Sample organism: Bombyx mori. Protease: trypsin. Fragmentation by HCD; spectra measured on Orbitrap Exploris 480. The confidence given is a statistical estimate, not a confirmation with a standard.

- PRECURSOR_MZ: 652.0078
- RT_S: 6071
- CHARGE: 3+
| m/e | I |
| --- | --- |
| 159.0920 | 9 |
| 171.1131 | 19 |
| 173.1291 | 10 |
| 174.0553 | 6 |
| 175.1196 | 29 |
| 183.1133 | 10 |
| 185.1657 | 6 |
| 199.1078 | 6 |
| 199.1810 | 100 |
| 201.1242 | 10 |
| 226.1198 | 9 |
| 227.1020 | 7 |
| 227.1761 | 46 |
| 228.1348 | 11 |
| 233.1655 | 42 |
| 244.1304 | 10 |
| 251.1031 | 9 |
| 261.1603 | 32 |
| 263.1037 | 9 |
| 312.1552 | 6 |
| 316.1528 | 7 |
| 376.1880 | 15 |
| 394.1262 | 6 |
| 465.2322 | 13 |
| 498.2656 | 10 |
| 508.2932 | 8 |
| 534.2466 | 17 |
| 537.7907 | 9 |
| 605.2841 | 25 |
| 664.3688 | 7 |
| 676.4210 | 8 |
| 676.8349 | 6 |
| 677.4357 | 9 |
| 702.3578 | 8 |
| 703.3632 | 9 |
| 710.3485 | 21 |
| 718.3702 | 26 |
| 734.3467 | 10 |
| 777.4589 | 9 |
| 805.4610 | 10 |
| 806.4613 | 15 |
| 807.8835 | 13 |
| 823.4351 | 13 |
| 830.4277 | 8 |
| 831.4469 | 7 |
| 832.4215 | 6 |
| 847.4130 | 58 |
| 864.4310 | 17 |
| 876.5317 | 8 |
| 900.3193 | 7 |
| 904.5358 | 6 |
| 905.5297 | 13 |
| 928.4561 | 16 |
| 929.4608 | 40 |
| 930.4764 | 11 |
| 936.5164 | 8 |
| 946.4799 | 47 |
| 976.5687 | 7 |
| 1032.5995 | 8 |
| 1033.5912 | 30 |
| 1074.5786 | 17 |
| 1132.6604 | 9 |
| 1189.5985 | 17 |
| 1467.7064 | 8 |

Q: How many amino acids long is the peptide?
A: The peptide is 16 residues long.

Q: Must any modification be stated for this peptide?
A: No, there is none to report.

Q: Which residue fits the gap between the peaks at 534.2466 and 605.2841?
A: Here the gap is 71.0375, a match for alanine (A) with its residue mass of 71.0371.

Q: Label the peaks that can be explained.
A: 199.1810 = a2, 847.4130 = y7, 946.4799 = y8, 227.1761 = b2, 233.1655 = LF-CO internal, 929.4608 = y8-NH3, 261.1603 = LF internal, 175.1196 = y1, 718.3702 = y6, 605.2841 = y5, 1074.5786 = y9, 1189.5985 = y10, 534.2466 = y4, 864.4310 = y14^2+, 376.1880 = LFD internal, 807.8835 = y13^2+, 465.2322 = y8-NH3^2+, 244.1304 = DK internal, 734.3467 = y12^2+, 263.1037 = FD internal, 537.7907 = y9^2+, 1467.7064 = y12, 676.8349 = y11^2+, 394.1262 = DYD internal

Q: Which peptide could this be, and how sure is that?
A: LILFDYDKVELANMNR (confidence 99%)

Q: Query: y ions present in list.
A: y1, y4, y5, y6, y7, y8, y9, y10, y11, y12, y13 and y14.

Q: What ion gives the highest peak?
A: mz=199.1810; ion=a2; description=the first 2 residues (LI), charge 1+, minus CO